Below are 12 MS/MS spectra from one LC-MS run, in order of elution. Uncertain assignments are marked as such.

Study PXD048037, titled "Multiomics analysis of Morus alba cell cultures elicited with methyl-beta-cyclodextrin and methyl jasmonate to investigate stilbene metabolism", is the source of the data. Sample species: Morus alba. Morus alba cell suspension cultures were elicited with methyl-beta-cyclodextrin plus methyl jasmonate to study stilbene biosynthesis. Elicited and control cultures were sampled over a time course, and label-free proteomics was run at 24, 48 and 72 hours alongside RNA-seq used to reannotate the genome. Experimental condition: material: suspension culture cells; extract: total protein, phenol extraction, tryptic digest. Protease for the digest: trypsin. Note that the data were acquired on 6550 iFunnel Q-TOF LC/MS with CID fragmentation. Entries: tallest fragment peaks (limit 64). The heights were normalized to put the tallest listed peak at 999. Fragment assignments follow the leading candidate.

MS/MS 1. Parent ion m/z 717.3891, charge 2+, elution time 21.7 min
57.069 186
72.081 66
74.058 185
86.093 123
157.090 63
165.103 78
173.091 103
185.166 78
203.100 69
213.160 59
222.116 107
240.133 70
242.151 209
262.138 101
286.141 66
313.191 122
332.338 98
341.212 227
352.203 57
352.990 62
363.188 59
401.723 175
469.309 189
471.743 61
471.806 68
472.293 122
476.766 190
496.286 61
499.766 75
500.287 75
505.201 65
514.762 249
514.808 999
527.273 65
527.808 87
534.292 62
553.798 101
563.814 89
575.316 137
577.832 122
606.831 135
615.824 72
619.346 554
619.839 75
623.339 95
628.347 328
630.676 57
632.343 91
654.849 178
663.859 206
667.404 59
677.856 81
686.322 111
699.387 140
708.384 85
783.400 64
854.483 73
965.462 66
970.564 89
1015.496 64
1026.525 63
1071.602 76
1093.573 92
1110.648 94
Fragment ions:
- 262.138: y3
- 363.188: y4
- 965.462: y10
- 1093.573: y11
- 213.160: b2
- 341.212: b3
- 469.309: b4
- 667.404: b6
- 970.564: b9
- 1071.602: b10
- 476.766: b9-H2O^2
- 577.832: b11-H2O^2
- 628.347: b12-H2O^2
- 663.859: b13-H2O^2
- 185.166: a2
- 708.384: precursor-H2O^2
- 72.081: imm. V
- 74.058: imm. T
- 86.093: imm. L/I
Proposed peptides:
1. VIQKPTTTTTTTAA, probability 90%

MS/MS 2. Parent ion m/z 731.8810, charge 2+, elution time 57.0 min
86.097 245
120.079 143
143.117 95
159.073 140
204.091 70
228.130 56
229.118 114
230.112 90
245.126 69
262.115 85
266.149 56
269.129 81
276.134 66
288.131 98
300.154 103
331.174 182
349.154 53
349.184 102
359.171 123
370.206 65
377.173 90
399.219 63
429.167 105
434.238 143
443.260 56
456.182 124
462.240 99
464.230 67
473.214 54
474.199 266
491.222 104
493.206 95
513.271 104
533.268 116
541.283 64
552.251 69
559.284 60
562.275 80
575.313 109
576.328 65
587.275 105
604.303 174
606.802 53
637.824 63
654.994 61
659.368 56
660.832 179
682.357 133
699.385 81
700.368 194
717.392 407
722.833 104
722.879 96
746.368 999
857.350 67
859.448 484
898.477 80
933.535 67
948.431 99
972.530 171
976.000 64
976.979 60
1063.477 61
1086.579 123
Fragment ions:
- 562.275: y6
- 746.368: y8
- 859.448: y9
- 972.530: y10
- 1086.579: y11
- 660.832: y13^2
- 230.112: b3
- 377.173: b4
- 491.222: b5
- 604.303: b6
- 717.392: b7
- 359.171: b4-H2O
- 473.214: b5-H2O
- 474.199: b5-NH3
- 587.275: b6-NH3
- 699.385: b7-H2O
- 700.368: b7-NH3
- 349.184: a4
- 722.879: precursor-H2O^2
- 262.115: int. FN
- 86.097: imm. L/I
- 120.079: imm. F
Proposed peptides:
1. AASFNIIPSS[Formyl]TGAAK, probability 50%
2. AASFNIIPSST[Formyl]GAAK, probability 25%
3. AASFNIIPS[Formyl]STGAAK, probability 5%

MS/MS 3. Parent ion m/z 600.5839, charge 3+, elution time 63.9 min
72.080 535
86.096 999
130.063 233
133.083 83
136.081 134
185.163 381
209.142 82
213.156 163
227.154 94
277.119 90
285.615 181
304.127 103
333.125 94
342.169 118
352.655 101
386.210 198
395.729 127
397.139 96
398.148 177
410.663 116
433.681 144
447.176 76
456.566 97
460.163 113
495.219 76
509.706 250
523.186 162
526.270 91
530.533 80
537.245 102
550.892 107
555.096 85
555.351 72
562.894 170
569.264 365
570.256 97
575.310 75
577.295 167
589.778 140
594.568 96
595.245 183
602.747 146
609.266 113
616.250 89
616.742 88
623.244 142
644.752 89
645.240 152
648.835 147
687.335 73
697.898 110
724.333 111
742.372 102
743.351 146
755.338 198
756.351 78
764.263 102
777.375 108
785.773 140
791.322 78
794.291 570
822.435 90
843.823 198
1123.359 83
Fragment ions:
- 569.264: y5
- 755.338: y6
- 794.291: y12^2
- 843.823: y13^2
- 213.156: b2
- 495.219: y4-NH3
- 785.773: y12-NH3^2
- 185.163: a2
- 594.568: precursor-H2O^3
- 72.080: imm. V
- 86.096: imm. L/I
Proposed peptides:
1. LVSWYDNEWGYSSR with a calcium ion in place of two protons (+37.947 Da); the site is not settled, probability 40%

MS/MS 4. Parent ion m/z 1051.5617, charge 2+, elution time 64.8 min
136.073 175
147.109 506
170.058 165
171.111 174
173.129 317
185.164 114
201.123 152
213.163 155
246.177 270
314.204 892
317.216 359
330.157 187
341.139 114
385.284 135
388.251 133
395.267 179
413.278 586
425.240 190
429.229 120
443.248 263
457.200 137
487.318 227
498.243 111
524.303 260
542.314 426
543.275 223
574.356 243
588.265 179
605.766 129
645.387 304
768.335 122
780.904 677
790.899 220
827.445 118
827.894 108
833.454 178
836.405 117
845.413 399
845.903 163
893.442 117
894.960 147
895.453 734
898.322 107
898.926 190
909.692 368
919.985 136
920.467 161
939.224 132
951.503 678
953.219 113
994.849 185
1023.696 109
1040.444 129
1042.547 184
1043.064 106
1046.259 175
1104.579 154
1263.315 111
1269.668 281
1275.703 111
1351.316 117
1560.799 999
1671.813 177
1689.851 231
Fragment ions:
- 246.177: y2
- 317.216: y3
- 388.251: y4
- 487.318: y5
- 574.356: y6
- 645.387: y7
- 833.454: y9
- 1560.799: y17
- 780.904: y17^2
- 1689.851: y18
- 845.413: y18^2
- 894.960: y19^2
- 951.503: y20^2
- 201.123: b2
- 314.204: b3
- 413.278: b4
- 542.314: b5
- 827.445: b8
- 1269.668: b13
- 1671.813: y18-H2O
- 395.267: b4-H2O
- 524.303: b5-H2O
- 173.129: a2
- 1042.547: precursor-H2O^2
- 1043.064: precursor-NH3^2
- 171.111: int. GI
- 457.200: int. PTSGN
Proposed peptides:
1. TVLVEPTSGNTGIGMASVAAVK, probability 99%

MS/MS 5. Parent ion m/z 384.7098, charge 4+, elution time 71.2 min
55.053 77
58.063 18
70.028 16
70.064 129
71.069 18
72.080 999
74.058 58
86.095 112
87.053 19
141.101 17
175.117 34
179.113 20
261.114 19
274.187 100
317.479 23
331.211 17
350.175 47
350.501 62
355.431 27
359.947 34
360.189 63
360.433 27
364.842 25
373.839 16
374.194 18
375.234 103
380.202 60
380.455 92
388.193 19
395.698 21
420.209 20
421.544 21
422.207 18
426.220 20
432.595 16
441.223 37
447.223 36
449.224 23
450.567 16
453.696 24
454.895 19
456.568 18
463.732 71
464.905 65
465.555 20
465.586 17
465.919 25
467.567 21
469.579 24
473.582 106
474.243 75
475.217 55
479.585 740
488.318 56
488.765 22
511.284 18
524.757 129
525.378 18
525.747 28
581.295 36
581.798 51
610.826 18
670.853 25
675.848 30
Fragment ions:
- 175.117: y1
- 274.187: y2
- 375.234: y3
- 488.318: y4
- 463.732: y8^2
- 511.284: b5
- 179.113: y3-H2O^2
- 610.826: y11-H2O^2
- 380.202: precursor-H2O^4
- 380.455: precursor-NH3^4
- 70.064: imm. P
- 72.080: imm. V
- 86.095: imm. L/I
Proposed peptides:
1. VPTVNVSVVDLTVR and a potassium ion in place of a proton (+37.956 Da), position not fixed by the fragments, probability 40%

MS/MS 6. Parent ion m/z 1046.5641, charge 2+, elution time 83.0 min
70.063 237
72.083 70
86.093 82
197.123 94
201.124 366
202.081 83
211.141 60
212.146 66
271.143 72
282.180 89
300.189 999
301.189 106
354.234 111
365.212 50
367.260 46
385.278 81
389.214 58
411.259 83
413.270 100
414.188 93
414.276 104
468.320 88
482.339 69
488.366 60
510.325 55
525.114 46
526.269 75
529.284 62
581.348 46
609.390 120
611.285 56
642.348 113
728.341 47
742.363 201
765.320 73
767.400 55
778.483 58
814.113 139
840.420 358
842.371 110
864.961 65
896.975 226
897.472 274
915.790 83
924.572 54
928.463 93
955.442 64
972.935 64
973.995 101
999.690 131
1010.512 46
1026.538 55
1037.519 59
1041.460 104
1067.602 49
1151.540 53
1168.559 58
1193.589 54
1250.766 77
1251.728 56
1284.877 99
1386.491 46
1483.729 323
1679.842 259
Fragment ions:
- 389.214: y4
- 526.269: y5
- 842.371: y9
- 955.442: y10
- 1168.559: y12
- 1483.729: y15
- 742.363: y15^2
- 1679.842: y17
- 840.420: y17^2
- 896.975: y18^2
- 201.124: b2
- 300.189: b3
- 413.270: b4
- 510.325: b5
- 609.390: b6
- 924.572: b9
- 1250.766: b12
- 1037.519: y11-NH3
- 1151.540: y12-NH3
- 282.180: b3-H2O
- 385.278: a4
- 202.081: int. GGS
- 211.141: int. LP
- 70.063: imm. P
- 72.083: imm. V
- 86.093: imm. L/I
- 897.472: y18^2 13C
Proposed peptides:
1. SLVLPVPAFNVIN[Deamidated]GGSHAGNK, probability 90%

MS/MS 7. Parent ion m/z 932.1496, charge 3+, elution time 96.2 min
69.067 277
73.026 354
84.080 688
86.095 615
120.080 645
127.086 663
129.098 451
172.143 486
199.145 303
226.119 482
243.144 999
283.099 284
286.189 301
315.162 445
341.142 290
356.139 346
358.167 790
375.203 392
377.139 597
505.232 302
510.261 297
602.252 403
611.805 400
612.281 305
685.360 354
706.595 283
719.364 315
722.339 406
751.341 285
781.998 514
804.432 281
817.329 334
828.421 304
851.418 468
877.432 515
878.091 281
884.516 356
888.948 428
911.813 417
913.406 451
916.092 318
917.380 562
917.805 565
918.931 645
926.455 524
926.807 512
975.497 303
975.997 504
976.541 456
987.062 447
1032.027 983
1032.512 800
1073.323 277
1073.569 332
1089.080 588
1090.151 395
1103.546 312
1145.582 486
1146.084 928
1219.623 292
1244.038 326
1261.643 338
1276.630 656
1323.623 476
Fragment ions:
- 722.339: y6
- 611.805: y10^2
- 1323.623: y11
- 918.931: y16^2
- 975.497: y17^2
- 1032.027: y18^2
- 1145.582: y20^2
- 1276.630: y22^2
- 851.418: y22^3
- 243.144: b2
- 358.167: b3
- 505.232: b4
- 1073.569: b9
- 226.119: b2-NH3
- 341.142: b3-NH3
- 602.252: b5-NH3
- 828.421: b7-NH3
- 926.455: precursor-NH3^3
- 375.203: int. FNI
- 86.095: imm. L/I
- 120.080: imm. F
- 975.997: y17^2 13C
- 1146.084: y20^2 13C
Proposed peptides:
1. AK[Carbamyl]DFNILLDDVAITHLSYSPEFSR, probability 35%

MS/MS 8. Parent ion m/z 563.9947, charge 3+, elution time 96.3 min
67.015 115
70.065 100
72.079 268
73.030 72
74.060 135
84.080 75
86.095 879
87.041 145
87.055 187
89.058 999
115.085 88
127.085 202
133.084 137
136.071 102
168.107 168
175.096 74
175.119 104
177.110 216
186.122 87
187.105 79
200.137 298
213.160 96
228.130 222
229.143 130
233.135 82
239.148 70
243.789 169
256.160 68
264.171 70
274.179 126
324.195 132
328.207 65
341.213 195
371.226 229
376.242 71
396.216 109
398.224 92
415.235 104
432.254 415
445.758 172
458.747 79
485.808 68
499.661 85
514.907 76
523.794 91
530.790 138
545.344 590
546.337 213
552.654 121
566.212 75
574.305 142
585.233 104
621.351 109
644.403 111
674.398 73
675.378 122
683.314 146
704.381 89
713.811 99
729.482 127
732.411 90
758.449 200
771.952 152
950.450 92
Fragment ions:
- 175.119: y1
- 432.254: y4
- 545.344: y5
- 644.403: y6
- 758.449: y7
- 675.378: y12^2
- 228.130: b2
- 341.213: b3
- 523.794: b9^2
- 415.235: y4-NH3
- 264.171: y5-H2O^2
- 324.195: b3-NH3
- 621.351: b11-NH3^2
- 87.055: a1
- 200.137: a2
- 371.226: int. LSVA
- 72.079: imm. V
- 86.095: imm. L/I
Proposed peptides:
1. NLLSVAYK[Carbamyl]NVIGSLR, probability 85%

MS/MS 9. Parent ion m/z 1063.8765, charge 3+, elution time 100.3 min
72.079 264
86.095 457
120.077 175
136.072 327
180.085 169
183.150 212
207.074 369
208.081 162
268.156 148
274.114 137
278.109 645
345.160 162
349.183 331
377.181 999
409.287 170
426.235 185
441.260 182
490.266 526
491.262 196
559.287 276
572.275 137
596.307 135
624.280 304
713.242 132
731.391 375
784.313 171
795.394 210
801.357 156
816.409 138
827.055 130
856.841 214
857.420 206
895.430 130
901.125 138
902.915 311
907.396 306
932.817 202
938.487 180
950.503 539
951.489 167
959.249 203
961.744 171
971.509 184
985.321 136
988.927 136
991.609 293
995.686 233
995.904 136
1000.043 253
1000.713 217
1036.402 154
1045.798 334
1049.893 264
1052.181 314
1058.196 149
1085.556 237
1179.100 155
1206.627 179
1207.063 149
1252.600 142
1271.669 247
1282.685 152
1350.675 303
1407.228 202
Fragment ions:
- 795.394: y7
- 731.391: y13^2
- 950.503: y17^2
- 1000.043: y18^2
- 1206.627: y22^2
- 1350.675: y24^2
- 1407.228: y25^2
- 938.487: y25^3
- 971.509: y26^3
- 207.074: b1
- 278.109: b2
- 377.181: b3
- 490.266: b4
- 907.396: b7
- 349.183: a3
- 1058.196: precursor-NH3^3
- 72.079: imm. V
- 86.095: imm. L/I
Proposed peptides:
1. [Carbamyl]-YAVIC[Carbamidomethyl]QENGLVPIVEPEILVDGPHDIEK, probability 40%

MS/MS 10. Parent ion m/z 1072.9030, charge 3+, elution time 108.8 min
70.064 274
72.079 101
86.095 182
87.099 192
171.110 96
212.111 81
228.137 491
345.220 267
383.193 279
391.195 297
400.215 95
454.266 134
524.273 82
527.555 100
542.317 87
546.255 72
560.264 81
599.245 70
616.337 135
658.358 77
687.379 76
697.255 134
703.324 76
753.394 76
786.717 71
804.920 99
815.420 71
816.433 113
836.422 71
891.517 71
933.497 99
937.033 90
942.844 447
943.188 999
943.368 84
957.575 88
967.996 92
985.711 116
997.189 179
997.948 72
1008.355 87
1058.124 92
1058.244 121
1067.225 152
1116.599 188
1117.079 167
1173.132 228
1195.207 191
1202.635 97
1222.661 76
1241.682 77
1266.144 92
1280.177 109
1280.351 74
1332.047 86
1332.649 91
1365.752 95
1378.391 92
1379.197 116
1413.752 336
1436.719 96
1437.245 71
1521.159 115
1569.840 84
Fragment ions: nothing assigned
Proposed peptides: unassigned

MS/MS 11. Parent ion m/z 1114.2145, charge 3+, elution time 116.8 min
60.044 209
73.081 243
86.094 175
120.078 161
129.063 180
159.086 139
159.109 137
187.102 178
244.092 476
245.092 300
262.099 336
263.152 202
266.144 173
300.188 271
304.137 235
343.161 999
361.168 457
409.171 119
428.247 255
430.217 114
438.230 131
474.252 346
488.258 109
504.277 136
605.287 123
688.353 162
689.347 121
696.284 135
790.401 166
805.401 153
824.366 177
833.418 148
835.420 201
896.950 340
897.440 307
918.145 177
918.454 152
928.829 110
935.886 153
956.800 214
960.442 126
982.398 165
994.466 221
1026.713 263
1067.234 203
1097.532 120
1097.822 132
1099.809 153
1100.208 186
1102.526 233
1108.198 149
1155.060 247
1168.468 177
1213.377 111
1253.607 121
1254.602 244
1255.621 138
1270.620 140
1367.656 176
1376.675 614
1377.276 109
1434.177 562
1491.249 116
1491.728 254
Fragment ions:
- 504.277: y4
- 688.353: y6
- 835.420: y7
- 896.950: y15^2
- 1254.602: y21^2
- 1376.675: y23^2
- 1434.177: y24^2
- 262.099: b3
- 361.168: b4
- 474.252: b5
- 833.418: b8
- 1253.607: b22^2
- 1367.656: y23-H2O^2
- 244.092: b3-H2O
- 343.161: b4-H2O
- 60.044: a1
- 805.401: a8
- 1108.198: precursor-H2O^3
- 300.188: int. SVL
- 86.094: imm. L/I
- 120.078: imm. F
Proposed peptides:
1. SSSVLDPFSLDVWDPFKDFSVHFPSELSR, probability 40%

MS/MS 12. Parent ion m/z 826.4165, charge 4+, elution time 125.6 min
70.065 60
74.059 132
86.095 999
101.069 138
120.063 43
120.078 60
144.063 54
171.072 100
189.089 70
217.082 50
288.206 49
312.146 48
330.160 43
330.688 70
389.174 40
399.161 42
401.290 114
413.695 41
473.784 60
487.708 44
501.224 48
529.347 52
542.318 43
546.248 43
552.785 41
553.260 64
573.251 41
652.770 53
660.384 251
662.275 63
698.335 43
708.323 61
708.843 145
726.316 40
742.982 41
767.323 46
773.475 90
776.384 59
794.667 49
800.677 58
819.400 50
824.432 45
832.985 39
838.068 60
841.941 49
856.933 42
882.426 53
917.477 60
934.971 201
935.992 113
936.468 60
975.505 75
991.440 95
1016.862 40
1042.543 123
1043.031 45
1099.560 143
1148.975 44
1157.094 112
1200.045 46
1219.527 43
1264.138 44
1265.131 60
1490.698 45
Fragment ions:
- 288.206: y2
- 401.290: y3
- 529.347: y4
- 660.384: y5
- 773.475: y6
- 841.941: y14^2
- 934.971: y16^2
- 1099.560: y19^2
- 1264.138: y22^2
- 776.384: y27^4
- 662.275: b6
- 991.440: b9
- 1219.527: b11
- 1490.698: b14
- 1200.045: b22-NH3^2
- 101.069: a1
- 189.089: int. ST
- 217.082: int. SE
- 74.059: imm. T
- 86.095: imm. L/I
Proposed peptides:
1. QAFDEAISELDTLGEDSYKDSTLIMQLLR at M+1, probability 90%